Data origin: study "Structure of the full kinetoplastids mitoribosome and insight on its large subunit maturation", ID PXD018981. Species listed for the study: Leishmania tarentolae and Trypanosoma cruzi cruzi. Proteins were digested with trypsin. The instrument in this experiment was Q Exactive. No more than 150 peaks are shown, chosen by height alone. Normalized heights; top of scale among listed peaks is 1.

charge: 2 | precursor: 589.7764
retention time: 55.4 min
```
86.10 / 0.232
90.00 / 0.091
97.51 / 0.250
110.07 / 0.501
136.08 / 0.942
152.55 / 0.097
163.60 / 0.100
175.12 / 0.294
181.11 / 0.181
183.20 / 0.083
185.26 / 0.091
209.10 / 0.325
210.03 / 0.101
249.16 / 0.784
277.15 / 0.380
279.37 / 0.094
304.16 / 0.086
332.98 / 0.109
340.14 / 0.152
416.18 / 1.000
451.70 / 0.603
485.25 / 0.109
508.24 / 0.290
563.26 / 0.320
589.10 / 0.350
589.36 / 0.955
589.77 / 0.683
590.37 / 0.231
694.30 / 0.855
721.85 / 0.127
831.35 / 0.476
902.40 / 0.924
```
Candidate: YLAHMQMER - near certain
Molecular formula: C50H79N15O14S2
Monoisotopic mass: 1177.5372 Da
Intensity explained: 76%
Order not shown by the fragments: Q6-M7
Assignments:
86.10,Imm-L/I
110.07,Imm-H
136.08,Imm-Y
175.12,y1
181.11,int(AH-CO)
209.10,int(AH)
249.16,a2
277.15,b2
304.16,y2
416.18,y6++
451.70,y7++
485.25,b4
508.24,y8++
563.26,y4
589.77,parent++
694.30,y5
831.35,y6
902.40,y7